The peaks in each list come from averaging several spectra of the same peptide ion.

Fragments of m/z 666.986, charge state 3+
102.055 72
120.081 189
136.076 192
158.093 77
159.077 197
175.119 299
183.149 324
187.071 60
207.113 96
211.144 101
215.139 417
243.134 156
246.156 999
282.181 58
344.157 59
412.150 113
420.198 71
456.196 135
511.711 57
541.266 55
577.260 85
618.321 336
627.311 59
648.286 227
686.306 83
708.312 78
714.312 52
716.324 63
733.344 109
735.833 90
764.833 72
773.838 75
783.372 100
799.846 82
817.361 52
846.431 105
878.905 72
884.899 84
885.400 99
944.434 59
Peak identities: 102.055 imm. E; 120.081 imm. F; 158.093 y1-NH3+; 159.077 internal DA-CO; 175.119 y1+; 183.149 internal PI-CO; 187.071 internal DA; 211.144 internal PI; 215.139 a2+; 243.134 b2+; 246.156 y2+; 282.181 internal PIA; 344.157 y3-NH3+; 618.321 y6+; 716.324 y7-NH3+; 733.344 y7+; 764.833 y14-H2O++; 773.838 y14++; 846.431 y8+; 878.905 y16++; 944.434 y9-NH3+
What it could be:
#1 IEPIAELFSDLDGSIDAR with a potassium ion in place of a proton (+37.956 Da); the site is not settled | high, 90%

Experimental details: Biological source: Escherichia coli. Fragmentation type: HCD.